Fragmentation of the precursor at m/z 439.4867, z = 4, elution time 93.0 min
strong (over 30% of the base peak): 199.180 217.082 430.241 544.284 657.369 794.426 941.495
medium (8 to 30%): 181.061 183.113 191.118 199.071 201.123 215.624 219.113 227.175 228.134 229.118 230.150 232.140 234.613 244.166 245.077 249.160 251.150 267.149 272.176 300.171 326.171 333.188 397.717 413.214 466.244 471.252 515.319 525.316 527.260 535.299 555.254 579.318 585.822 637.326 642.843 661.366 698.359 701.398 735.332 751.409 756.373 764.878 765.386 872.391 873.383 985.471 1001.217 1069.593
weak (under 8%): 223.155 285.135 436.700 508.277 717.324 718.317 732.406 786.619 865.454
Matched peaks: a2 at 199.180 | internal ID-CO at 201.123 | y4(2+) at 215.624 | internal DE-CO at 217.082 | internal HI-CO at 223.155 | b2 at 227.175 | internal IN at 228.134 | internal ID at 229.118 | internal TK at 230.150 | y2 at 232.140 | internal DE at 245.077 | internal HI at 251.150 | internal FH at 285.135 | y3 at 333.188 | y7(2+) at 397.717 | y4-NH3 at 413.214 | y4 at 430.241 | y5-NH3 at 527.260 | y9(2+) at 535.299 | y5 at 544.284 | y10(2+) at 585.822 | y11(2+) at 642.843 | y6 at 657.369 | y12-H2O(2+) at 698.359 | y13(2+) at 764.878 | y7 at 794.426 | y8 at 941.495 | y9 at 1069.593
Plausible peptides: {"LIDENTKFHINPTGR": 0.99}
Molecular formula: C77H123N23O24
Mass error: +3.7 ppm
Intensity explained: 61%
Precursor neutral mass: 1753.918 Da
Residues the ladder does not order: D3-E4, G14-R15

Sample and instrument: organism=Chlorobaculum tepidum TLS. The sample: material: whole cell lysate; time: 40 hours post incubation. Cleavage enzyme: trypsin. Fragment ions were generated by HCD.